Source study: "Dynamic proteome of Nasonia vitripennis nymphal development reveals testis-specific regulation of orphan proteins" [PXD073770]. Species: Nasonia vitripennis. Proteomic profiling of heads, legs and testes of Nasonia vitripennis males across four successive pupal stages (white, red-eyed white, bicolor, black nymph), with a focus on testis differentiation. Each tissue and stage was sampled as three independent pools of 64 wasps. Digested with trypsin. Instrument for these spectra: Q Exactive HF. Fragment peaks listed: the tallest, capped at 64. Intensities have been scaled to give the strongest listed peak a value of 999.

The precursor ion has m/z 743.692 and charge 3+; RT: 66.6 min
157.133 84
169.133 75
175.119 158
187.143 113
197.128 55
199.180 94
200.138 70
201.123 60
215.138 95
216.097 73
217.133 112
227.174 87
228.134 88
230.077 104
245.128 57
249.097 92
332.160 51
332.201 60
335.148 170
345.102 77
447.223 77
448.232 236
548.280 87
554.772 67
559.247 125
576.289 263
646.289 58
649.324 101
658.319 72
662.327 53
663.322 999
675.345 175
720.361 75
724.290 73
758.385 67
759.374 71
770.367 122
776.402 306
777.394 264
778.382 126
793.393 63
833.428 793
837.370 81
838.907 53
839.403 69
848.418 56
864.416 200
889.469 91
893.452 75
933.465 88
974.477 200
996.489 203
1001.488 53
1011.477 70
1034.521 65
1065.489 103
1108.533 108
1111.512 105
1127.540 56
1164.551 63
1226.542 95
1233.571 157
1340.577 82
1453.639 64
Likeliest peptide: AKDNFVTLNDDYGLSQIC[Carbamidomethyl]R [high, 99%]
Molecular formula: C95H149N27O33S
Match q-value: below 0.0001
Species: Nasonia vitripennis
Measured neutral mass: 2228.054 Da
Residues whose order the peaks leave open: A1-K2, D3-V6, S15-Q16
Assignments: 175.119 (y1), 187.143 (internal-TL-28), 197.128 (internal-TL-18), 200.138 (b2), 201.123 (internal-VT), 215.138 (internal-TL), 216.097 (internal-SQ), 228.134 (internal-LN), 230.077 (internal-DN), 332.160 (y5^2), 335.148 (y2), 345.102 (internal-NDD), 448.232 (y3), 559.247 (b5-17), 646.289 (y5-17), 658.319 (b6-17), 663.322 (y5), 675.345 (b6), 758.385 (b7-18), 759.374 (b7-17), 776.402 (b7), 833.428 (y7), 889.469 (b8), 996.489 (y8), 1111.512 (y9), 1226.542 (y10), 1233.571 (b11), 1340.577 (y11), 1453.639 (b13)